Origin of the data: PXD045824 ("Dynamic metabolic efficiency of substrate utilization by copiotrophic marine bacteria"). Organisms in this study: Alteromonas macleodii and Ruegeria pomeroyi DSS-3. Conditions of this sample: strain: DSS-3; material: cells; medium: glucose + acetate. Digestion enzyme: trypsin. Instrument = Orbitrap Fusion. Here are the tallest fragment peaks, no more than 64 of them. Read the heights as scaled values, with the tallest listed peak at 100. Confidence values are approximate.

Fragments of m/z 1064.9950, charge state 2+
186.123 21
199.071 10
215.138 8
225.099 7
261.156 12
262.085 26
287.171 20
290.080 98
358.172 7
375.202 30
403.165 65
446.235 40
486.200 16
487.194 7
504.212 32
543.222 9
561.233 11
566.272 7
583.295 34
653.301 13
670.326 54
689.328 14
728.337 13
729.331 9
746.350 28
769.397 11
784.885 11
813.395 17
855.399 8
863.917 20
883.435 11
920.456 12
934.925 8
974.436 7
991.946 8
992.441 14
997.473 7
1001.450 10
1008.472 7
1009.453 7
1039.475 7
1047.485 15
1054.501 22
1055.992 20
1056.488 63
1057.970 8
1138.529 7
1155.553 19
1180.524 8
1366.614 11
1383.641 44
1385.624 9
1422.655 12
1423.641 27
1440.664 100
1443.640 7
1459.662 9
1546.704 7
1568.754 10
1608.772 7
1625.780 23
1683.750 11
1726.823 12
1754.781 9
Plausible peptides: {"C[Carbamidomethyl]ELTGKGPMTGNNVSHANNK": "99%"}
PTMs: carbamidomethylation on C1; Molecular formula: C85H141N29O31S2; Matched intensity: 92%; Observed mass: 2127.975 Da; Residues the ladder does not order: C1-E2, P8-M9
Peak assignments: 186.123 is internal GK | 215.138 is internal LT | 225.099 is internal SH | 261.156 is y2+ | 262.085 is a2+ | 287.171 is internal TGK | 290.080 is b2+ | 358.172 is y3-NH3+ | 375.202 is y3+ | 403.165 is b3+ | 446.235 is y4+ | 486.200 is b4-H2O+ | 504.212 is b4+ | 543.222 is b5-H2O+ | 561.233 is b5+ | 566.272 is y5-NH3+ | 583.295 is y5+ | 653.301 is y6-NH3+ | 670.326 is y6+ | 689.328 is b6+ | 728.337 is b7-H2O+ | 729.331 is b7-NH3+ | 746.350 is b7+ | 769.397 is y7+ | 784.885 is y15++ | 813.395 is y16++ | 855.399 is y17-NH3++ | 863.917 is y17++ | 883.435 is y8+ | 920.456 is y18++ | 934.925 is b18++ | 974.436 is b9+ | 991.946 is b19++ | 992.441 is b19++ isotope | 997.473 is y9+ | 1054.501 is y10+ | 1055.992 is p-H2O++ | 1056.488 is p-NH3++ | 1138.529 is y11-NH3+ | 1155.553 is y11+ | 1366.614 is y13-NH3+ | 1383.641 is y13+ | 1422.655 is y14-H2O+ | 1423.641 is y14-NH3+ | 1440.664 is y14+ | 1459.662 is b14+ | 1546.704 is b15+ | 1568.754 is y15+ | 1608.772 is y16-NH3+ | 1625.780 is y16+ | 1683.750 is b16+ | 1726.823 is y17+ | 1754.781 is b17+